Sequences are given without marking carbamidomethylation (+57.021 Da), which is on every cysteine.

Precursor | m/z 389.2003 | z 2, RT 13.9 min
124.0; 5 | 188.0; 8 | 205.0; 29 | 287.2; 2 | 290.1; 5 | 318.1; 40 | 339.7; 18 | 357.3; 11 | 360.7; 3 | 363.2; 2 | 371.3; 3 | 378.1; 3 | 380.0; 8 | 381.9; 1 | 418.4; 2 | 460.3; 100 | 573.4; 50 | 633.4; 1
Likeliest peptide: GM(ox)LPSTR
Reliability: 0.99
Formula: C31H56N10O11S | Matched intensity: 85% | Backbone bonds with an ion: 4 of 6 | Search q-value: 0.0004 | Protein match: Large ribosomal subunit protein uL13 (rplM, A6QJ60) | Location: 108-114 | Observed mass: 776.386 Da
Annotation: 188.0 = b2-NH3; 205.0 = b2; 287.2 = y5++; 290.1 = a3; 318.1 = b3; 360.7 = y6++; 363.2 = y3; 380.0 = precursor-H2O++; 460.3 = y4; 573.4 = y5

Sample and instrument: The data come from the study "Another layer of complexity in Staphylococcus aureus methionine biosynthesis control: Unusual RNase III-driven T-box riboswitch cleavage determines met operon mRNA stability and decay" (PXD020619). The material is from Staphylococcus aureus subsp. aureus str. Newman. Conditions of this sample: strain: Newman; material: cells; medium: chemically defined medium without methionine; treatment: methionine addition after methionine deprivation; dose: 10 mM methionine; time: 60 min after methionine addition; method: Orbitrap Elite, label-free. Digest: trypsin. Fragmentation was carried out by CID. Fragment masses are of low resolution, good to about 0.5 m/z.